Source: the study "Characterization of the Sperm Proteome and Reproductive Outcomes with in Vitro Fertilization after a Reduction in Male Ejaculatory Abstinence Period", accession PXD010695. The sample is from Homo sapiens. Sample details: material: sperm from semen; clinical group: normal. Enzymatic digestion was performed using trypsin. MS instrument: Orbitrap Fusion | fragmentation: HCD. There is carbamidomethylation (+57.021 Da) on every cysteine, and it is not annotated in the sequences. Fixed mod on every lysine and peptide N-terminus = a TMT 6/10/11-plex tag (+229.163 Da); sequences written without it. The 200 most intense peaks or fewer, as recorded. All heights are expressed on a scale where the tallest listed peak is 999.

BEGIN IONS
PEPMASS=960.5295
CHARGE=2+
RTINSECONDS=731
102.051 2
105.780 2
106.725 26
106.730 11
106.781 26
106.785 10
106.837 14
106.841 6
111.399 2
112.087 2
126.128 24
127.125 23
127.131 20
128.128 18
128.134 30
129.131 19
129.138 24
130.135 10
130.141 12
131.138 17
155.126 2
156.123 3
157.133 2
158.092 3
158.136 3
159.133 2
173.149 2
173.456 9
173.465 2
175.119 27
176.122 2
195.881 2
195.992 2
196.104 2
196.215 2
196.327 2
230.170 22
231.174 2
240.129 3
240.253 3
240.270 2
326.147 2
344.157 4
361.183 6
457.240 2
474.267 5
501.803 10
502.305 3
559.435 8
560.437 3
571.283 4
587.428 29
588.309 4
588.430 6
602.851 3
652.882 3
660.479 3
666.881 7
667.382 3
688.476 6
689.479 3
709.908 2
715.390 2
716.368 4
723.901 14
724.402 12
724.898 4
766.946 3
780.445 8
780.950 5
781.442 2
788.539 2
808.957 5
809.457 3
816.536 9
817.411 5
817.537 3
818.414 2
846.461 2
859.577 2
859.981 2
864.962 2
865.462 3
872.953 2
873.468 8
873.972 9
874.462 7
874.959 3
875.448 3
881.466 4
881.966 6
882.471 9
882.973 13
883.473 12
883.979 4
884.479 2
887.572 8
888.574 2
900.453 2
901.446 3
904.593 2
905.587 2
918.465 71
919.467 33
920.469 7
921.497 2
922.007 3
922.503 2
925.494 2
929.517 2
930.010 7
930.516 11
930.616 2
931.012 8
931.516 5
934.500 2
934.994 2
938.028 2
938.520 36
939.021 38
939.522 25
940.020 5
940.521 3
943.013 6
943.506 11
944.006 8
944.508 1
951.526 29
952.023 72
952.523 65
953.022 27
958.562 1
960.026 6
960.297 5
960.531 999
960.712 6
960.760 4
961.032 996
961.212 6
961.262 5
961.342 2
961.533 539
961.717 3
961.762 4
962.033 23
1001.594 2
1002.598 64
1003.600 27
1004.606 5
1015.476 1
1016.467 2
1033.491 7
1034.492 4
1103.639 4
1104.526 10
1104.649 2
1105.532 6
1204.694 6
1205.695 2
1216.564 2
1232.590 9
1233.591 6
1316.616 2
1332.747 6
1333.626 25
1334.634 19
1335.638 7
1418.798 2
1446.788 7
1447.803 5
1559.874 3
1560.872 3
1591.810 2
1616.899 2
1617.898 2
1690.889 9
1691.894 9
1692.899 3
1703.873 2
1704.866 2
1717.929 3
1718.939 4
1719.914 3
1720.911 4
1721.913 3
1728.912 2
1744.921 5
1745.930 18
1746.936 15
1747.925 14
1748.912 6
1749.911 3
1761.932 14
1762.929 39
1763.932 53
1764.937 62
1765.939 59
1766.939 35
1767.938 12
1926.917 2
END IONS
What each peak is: 175.119 = y1 +R; 361.183 = y3 +GE; 474.267 = y4 +L; 588.309 = y5 +N; 716.368 = y6 +Q; 817.411 = y7 +T; 918.465 = y8 +T; 1033.491 = y9 +D; 1104.526 = y10 +A; 1232.590 = y11 +Q; 1333.626 = y12 +T; 587.428 = b1 +K; 688.476 = b2 +T; 816.536 = b3 +Q; 887.572 = b4 +A; 1002.598 = b5 +D; 1103.639 = b6 +T; 1204.694 = b7 +T; 602.851 = b7++; 1332.747 = b8 +Q; 666.881 = b8++; 1446.788 = b9 +N; 723.901 = b9++; 1559.874 = b10 +L; 780.445 = b10++; 1616.899 = b11 +G; 808.957 = b11++; 1745.930 = b12 +E; 873.468 = b12++; 158.092 = y1-NH3; 344.157 = y3-NH3; 457.240 = y4-NH3; 571.283 = y5-NH3; 900.453 = y8-H2O; 901.446 = y8-NH3; 1015.476 = y9-H2O; 1016.467 = y9-NH3; 1316.616 = y12-NH3; 715.390 = b9-NH3++; 1728.912 = b12-NH3; 864.962 = b12-NH3++; 559.435 = a1; 660.479 = a2; 788.539 = a3; 859.577 = a4; 1418.798 = a9; 951.526 = parent-H2O++; 952.023 = parent-NH3++; 960.531 = parent++; 112.087 = imm R-NH3; 230.170 = cleaved tag; 126.128 = reporter ion; 127.125 = reporter ion; 127.131 = reporter ion; 128.128 = reporter ion; 128.134 = reporter ion; 129.131 = reporter ion; 129.138 = reporter ion; 130.135 = reporter ion; 130.141 = reporter ion; 131.138 = reporter ion; 176.122 = y1 M+1; 231.174 = cleaved tag M+1; 560.437 = a1 M+1; 588.430 = b1 M+1; 667.382 = b8++ M+1; 689.479 = b2 M+1; 724.402 = b9++ M+1; 724.898 = b9++ M+2; 780.950 = b10++ M+1; 809.457 = b11++ M+1; 817.537 = b3 M+1; 818.414 = y7 M+1; 865.462 = b12-NH3++ M+1; 873.972 = b12++ M+1; 888.574 = b4 M+1; 919.467 = y8 M+1; 920.469 = y8 M+2; 952.523 = parent-NH3++ M+1; 953.022 = parent-NH3++ M+2; 961.032 = parent++ M+1; 1003.600 = b5 M+1; 1004.606 = b5 M+2; 1034.492 = y9 M+1; 1104.649 = b6 M+1; 1105.532 = y10 M+1; 1205.695 = b7 M+1; 1233.591 = y11 M+1; 1334.634 = y12 M+1; 1335.638 = y12 M+2; 1447.803 = b9 M+1; 1560.872 = b10 M+1; 1617.898 = b11 M+1; 1746.936 = b12 M+1; 1747.925 = b12 M+2
Best match: KTQADTTQNLGER (prob. 0.99)
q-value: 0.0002
From protein: Tektin-3 (TEKT3, Q9BXF9)
Species: Homo sapiens
Neutral mass: 1919.044 Da